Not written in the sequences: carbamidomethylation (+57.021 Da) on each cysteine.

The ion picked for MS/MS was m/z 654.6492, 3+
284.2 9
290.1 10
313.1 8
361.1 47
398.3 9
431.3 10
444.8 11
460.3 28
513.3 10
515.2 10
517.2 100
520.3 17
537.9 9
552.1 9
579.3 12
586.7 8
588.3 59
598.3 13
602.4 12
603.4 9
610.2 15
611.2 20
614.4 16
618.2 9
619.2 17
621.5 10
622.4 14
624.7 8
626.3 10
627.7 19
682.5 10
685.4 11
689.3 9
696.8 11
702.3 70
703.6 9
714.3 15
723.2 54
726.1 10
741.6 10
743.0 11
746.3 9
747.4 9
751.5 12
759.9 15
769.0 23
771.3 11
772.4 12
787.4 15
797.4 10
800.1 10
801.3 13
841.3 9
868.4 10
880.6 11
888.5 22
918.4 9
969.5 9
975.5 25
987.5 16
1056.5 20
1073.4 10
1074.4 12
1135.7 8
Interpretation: QALLGDSSSQSWNAGVADR
Assignment confidence: 99%
Close rivals: -
Modifications: none
Formula: C81H128N26O31
Theoretical neutral mass: 1960.9239 Da
Error: +1.0 ppm
Bond coverage: 12 of 18
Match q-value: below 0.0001
Order taken from the database: Q1-L3, G5-D6, S9-Q10, D18-R19
Annotation: 290.1 -> y2; 313.1 -> b3; 361.1 -> y3; 398.3 -> a4; 460.3 -> y4; 517.2 -> y5; 537.9 -> b11(2+); 588.3 -> y6; 598.3 -> b6; 702.3 -> y7; 723.2 -> b14(2+); 743.0 -> b15-H2O(2+); 769.0 -> y15(2+); 772.4 -> b8; 801.3 -> b16(2+); 888.5 -> y8; 975.5 -> y9; 987.5 -> b10; 1056.5 -> b11-H2O; 1074.4 -> b11

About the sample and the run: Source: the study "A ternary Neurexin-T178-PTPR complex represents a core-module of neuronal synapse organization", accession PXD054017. Species listed for the study: Mus musculus and Rattus norvegicus. Conditions of this sample: material: brain membrane fraction; treatment: affinity purification with anti-NRX1A; method: Orbitrap Elite, CID top10. Proteins were proteolysed with trypsin. Expect fragment mass errors of up to 0.5 m/z.